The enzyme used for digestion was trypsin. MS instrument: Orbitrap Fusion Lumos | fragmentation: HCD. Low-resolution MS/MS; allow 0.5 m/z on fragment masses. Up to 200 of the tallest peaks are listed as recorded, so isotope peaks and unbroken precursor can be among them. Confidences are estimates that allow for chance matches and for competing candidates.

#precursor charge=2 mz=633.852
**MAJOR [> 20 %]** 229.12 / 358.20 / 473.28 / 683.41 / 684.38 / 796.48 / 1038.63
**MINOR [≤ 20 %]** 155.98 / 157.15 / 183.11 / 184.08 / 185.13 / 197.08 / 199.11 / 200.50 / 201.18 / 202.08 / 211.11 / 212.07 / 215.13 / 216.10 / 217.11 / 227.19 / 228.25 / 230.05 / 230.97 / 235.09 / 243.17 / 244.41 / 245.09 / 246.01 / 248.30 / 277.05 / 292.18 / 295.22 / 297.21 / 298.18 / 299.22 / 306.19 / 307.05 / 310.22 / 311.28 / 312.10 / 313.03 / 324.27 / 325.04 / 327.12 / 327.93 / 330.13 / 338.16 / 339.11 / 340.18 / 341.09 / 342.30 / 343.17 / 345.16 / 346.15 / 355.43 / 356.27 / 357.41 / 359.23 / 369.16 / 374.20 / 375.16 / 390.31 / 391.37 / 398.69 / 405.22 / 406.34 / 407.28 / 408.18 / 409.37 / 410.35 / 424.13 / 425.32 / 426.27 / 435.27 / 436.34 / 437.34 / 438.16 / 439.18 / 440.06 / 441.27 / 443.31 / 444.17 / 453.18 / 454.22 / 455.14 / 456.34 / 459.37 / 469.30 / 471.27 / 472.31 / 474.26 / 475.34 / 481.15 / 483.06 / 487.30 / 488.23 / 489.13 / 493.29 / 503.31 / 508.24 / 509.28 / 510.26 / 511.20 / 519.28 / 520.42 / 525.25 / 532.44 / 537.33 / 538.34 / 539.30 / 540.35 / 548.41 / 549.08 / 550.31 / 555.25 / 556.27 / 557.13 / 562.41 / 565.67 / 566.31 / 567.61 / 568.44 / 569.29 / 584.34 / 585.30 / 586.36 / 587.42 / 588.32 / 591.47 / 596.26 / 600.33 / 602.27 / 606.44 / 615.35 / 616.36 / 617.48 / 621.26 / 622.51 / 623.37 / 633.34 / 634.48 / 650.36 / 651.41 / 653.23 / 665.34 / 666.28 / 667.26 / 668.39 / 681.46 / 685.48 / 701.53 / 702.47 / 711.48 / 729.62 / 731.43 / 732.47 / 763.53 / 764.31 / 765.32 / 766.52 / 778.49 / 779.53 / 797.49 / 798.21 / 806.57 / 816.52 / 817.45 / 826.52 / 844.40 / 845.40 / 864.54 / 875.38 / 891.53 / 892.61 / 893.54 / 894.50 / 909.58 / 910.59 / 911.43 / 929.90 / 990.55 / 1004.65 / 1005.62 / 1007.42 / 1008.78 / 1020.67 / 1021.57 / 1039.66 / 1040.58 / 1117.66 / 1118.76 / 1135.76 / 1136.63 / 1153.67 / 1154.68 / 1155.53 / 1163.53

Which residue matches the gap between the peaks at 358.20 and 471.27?
The gap equals 113.07 and corresponds to leucine or isoleucine (L/I), which has a residue mass of 113.08.

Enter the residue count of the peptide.
Residues: 10.

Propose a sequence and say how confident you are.
LDELLPLYYK
Confidence in the match: 99%

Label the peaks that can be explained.
201.18 is a(2), 211.11 is b(2)-H2O, 229.12 is b(2), 310.22 is y(2), 330.13 is a(3), 340.18 is b(3)-H2O, 342.30 is y(5)(2+), 358.20 is b(3), 359.23 is b(3) 13C, 398.69 is y(6)(2+), 443.31 is a(4), 453.18 is b(4)-H2O, 454.22 is b(4)-H2O 13C, 471.27 is b(4), 472.31 is b(4) 13C, 473.28 is y(3), 474.26 is y(3) 13C, 556.27 is a(5), 586.36 is y(4), 587.42 is y(4) 13C, 683.41 is y(5), 684.38 is y(5) 13C, 778.49 is y(6)-H2O, 779.53 is y(6)-H2O 13C, 796.48 is y(6), 797.49 is y(6) 13C, 909.58 is y(7), 910.59 is y(7) 13C, 1020.67 is y(8)-H2O, 1021.57 is y(8)-H2O 13C, 1038.63 is y(8), 1039.66 is y(8) 13C, 1153.67 is y(9), 1154.68 is y(9) 13C

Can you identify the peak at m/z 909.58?
m/z: 909.58 | Ion: y(7) | Description: the last 7 residues (LLPLYYK), charge 1+

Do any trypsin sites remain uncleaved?
It has none.